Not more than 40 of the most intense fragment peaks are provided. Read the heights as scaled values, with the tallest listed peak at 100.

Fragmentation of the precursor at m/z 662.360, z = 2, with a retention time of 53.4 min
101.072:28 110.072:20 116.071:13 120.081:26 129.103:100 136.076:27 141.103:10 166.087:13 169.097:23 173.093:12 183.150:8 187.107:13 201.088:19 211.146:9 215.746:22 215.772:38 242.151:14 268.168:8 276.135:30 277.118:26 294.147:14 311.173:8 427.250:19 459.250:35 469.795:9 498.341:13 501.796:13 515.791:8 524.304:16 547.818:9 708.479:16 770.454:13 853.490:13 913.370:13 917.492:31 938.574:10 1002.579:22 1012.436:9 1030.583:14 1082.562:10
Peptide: (+42.01)-AKSTRLAM(+15.99)IQF (prob. 99%)
Share of listed intensity explained: 40%; Backbone bonds with an ion: 5 of 10; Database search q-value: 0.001; Protein: omega-amidase (HERILL_LOCUS7309, A0A7R8UPA0); Taxon: Hermetia illucens; Measured neutral mass: 1322.705 Da
Annotated peaks: 101.072 [imm Q], 120.081 [imm F], 166.087 [y1], 242.151 [b2], 276.135 [y2-18], 277.118 [y2-17], 294.147 [y2], 311.173 [b3-18], 459.250 [b8^2], 515.791 [b9^2], 770.454 [b7], 853.490 [b8-64], 917.492 [b8], 1002.579 [a9], 1030.583 [b9], 1082.562 [y9]

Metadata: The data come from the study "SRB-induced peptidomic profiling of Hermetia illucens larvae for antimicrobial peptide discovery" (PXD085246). Source organism: Hermetia illucens. The sample: material: whole larvae; time: fifth-instar larvae, 24 h after challenge; treatment: untreated control; extract: 8 M urea lysate, ultrafiltration filtrate (peptides). The peptides were analyzed without enzymatic digestion. Instrument used: Q Exactive HF-X. Fragmentation used: HCD.